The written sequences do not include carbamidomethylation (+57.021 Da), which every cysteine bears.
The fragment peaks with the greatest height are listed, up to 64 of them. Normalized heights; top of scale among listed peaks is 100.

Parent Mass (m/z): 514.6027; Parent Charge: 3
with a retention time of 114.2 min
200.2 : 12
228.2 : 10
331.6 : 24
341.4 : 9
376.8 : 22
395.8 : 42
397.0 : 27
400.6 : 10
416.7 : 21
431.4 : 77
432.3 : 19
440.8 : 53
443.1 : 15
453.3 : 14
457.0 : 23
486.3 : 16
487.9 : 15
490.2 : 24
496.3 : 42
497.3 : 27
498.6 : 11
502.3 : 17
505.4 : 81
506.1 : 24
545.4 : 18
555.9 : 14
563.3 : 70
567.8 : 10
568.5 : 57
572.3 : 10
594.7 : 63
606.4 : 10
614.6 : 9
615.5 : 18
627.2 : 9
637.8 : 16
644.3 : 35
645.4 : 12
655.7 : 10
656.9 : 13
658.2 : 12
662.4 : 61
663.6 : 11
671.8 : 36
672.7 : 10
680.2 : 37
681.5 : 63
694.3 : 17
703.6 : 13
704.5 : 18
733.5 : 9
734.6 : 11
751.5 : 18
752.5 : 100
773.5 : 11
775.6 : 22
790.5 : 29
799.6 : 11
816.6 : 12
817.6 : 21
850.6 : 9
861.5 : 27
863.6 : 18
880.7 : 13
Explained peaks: 200.2: b2, 376.8: y7++, 395.8: b7++, 431.4: b8++, 440.8: y8++, 487.9: b9++, 555.9: y10++, 563.3: b5, 568.5: y5, 606.4: y11++, 637.8: b12++, 662.4: b6, 663.6: b6 M+1, 671.8: y12++, 681.5: y6, 694.3: b13++, 752.5: y7, 790.5: b7, 861.5: b8, 880.7: y8
Ranking: {"AQMTMVQAINDALK[Label:13C(6)15N(2)]": "near certain, 99%"}
Theoretical neutral mass: 1540.7833 Da
Precursor mass error: +1.9 ppm
Matched intensity: 47%
Backbone bonds with an ion: 10 of 13
Precursor neutral mass: 1540.786 Da
Residues the ladder does not order: A1-Q2, N10-A12

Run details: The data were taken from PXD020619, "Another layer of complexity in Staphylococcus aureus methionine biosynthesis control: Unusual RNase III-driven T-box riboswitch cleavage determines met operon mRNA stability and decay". The sample under study is from Staphylococcus aureus subsp. aureus str. Newman. Digested with trypsin. The experiment used CID for fragmentation. Low-resolution MS/MS; allow 0.5 m/z on fragment masses.